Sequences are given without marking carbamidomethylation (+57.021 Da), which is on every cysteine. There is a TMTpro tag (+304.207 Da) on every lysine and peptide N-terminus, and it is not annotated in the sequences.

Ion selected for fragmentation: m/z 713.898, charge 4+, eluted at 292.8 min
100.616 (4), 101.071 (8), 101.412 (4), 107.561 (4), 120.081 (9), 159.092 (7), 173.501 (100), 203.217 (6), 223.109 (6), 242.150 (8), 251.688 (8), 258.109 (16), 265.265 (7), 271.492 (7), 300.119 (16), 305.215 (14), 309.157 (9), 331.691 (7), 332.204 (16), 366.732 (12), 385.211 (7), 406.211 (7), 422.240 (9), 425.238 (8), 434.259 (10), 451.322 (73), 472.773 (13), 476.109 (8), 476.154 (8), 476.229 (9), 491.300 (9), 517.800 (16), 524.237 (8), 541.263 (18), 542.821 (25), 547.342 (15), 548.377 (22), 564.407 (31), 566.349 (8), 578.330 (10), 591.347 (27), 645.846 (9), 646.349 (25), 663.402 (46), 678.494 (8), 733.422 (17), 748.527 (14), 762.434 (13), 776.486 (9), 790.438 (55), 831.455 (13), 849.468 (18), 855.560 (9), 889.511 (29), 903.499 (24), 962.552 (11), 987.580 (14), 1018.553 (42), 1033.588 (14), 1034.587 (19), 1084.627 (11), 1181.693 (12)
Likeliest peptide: EIWGVEPSDLQIPPPNLPKD
Match confidence: high, 99%
Bond coverage: 12 of 19; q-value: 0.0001; From protein: Glycogen phosphorylase, brain form (Pygb, Q8CI94); Location: 824-843; Organism: Mus musculus; Observed mass: 2851.563 Da; Residues whose order the peaks leave open: P7-I12, P15-N16, K19-D20
Interpreted peaks:
100.616 4 ?
101.071 8 imm(Q)
101.412 4 ?
107.561 4 ?
120.081 9 ?
159.092 7 imm(W)
173.501 100 ?
203.217 6 ?
223.109 6 ?
242.150 8 ?
251.688 8 ?
258.109 16 ?
265.265 7 ?
271.492 7 ?
300.119 16 internal PSD
305.215 14 intact tag
309.157 9 internal PPN
331.691 7 ?
332.204 16 y3++
366.732 12 ?
385.211 7 ?
406.211 7 internal PPPN
422.240 9 internal PPNL
425.238 8 ?
434.259 10 b1
451.322 73 ?
472.773 13 ?
476.109 8 ?
476.154 8 ?
476.229 9 ?
491.300 9 ?
517.800 16 ?
524.237 8 ?
541.263 18 internal PSDLQ
542.821 25 y7++
547.342 15 b2
548.377 22 ?
564.407 31 ?
566.349 8 y2
578.330 10 ?
591.347 27 y8++
645.846 9 ?
646.349 25 ?
663.402 46 y3
678.494 8 ?
733.422 17 b3
748.527 14 ?
762.434 13 ?
776.486 9 y4
790.438 55 b4
831.455 13 ?
849.468 18 ?
855.560 9 ?
889.511 29 b5
903.499 24 ?
962.552 11 ?
987.580 14 y6
1018.553 42 b6
1033.588 14 ?
1034.587 19 ?
1084.627 11 y7
1181.693 12 y8

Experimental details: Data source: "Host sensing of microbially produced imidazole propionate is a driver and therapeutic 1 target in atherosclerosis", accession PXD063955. The origin of the sample is Mus musculus. The protease used was trypsin. The peptide ions were fragmented by HCD; the mass spectrometer was Orbitrap Fusion.